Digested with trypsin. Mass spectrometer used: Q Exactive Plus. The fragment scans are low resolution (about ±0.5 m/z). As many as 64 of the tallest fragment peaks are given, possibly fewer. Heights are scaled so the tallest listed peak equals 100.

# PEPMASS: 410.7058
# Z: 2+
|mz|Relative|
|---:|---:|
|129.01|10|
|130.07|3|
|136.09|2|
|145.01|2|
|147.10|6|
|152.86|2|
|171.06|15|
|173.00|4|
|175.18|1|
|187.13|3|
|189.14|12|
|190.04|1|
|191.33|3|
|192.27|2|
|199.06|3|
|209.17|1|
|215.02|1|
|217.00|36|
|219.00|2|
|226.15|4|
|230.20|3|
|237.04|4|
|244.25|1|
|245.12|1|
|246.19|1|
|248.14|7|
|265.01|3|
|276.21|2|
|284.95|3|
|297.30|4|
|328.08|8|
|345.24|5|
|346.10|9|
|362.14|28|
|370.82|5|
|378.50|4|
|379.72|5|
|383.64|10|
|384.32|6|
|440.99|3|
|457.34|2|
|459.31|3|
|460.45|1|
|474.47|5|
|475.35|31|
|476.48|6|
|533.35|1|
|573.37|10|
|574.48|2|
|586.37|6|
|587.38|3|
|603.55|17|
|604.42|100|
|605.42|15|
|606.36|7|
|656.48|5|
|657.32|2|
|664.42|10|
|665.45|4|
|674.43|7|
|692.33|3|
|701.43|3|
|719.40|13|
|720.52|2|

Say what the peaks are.
147.10 y1+
248.14 y2+
362.14 y3+
475.35 y4+
604.42 y5+
719.40 y6+
217.00 b2+
346.10 b3+
459.31 b4+
573.37 b5+
674.43 b6+
129.01 y1-H2O+
230.20 y2-H2O+
345.24 y3-NH3+
586.37 y5-H2O+
701.43 y6-H2O+
199.06 b2-H2O+
328.08 b3-H2O+
189.14 a2+
460.45 b4+ isotope
476.48 y4+ isotope
574.48 b5+ isotope
605.42 y5+ isotope
720.52 y6+ isotope

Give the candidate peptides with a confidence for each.
TDEINTK
Estimated probability: 0.99
Also possible: none

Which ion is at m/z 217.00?
The peak at m/z 217.00 is b2+: the first 2 residues (TD), charge 1+.

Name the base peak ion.
m/z 604.42 corresponds to y5+, i.e. the last 5 residues (EINTK), charge 1+.

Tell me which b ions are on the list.
b2, b3, b4, b5 and b6.

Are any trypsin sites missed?
No missed sites.